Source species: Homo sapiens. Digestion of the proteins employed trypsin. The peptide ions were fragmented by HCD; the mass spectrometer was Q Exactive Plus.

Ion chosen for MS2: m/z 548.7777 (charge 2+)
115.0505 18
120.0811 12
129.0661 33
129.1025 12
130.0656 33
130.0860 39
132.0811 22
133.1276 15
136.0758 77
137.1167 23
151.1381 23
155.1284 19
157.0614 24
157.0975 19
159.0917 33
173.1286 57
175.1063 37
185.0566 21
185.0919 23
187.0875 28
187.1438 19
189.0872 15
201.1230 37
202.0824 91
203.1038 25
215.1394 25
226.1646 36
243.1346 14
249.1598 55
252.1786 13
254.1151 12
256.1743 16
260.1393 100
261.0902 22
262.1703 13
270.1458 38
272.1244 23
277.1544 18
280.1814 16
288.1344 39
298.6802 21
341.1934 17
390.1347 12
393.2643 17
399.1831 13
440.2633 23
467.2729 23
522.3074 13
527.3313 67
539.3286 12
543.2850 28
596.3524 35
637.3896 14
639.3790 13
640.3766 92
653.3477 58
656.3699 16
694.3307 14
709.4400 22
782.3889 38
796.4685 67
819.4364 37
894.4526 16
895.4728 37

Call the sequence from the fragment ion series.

Precursor (2+) at m/z 548.7777: neutral mass 1095.541 Da.

y-ion ladder, read starting at the C-terminus, from H2O plus a proton (19.018):
y1 151.1381: +132.1203 = K(+4.03)
y2 280.1814: +129.0433 = E
y3 393.2643: +113.0829 = L/I
y4 522.3074: +129.0431 = E
y5 653.3477: +131.0403 = M
y6 782.3889: +129.0412 = E
y7 895.4728: +113.0839 = L/I
Last y -> MH+ (whole peptide): 201.08 = a gap, perhaps N + S

The steps fix [gap 201.08]LEMELEK(+4.03), where a mass stands for residues that they leave open. Mass does not tell L from I, so L stands for either.

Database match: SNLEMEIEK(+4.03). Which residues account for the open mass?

Gap 201.08 -> SN (201.075)
Whole peptide: calculated 1095.542 Da, measured 1095.541.

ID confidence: 0.99
Ion assignments: 202.0824 = b2; 653.3477 = y5; 782.3889 = y6; 895.4728 = y7; 151.1381 = y1; 185.0566 = b2-NH3; 393.2643 = y3; 280.1814 = y2; 133.1276 = y1-H2O; 522.3074 = y4; 262.1703 = y2-H2O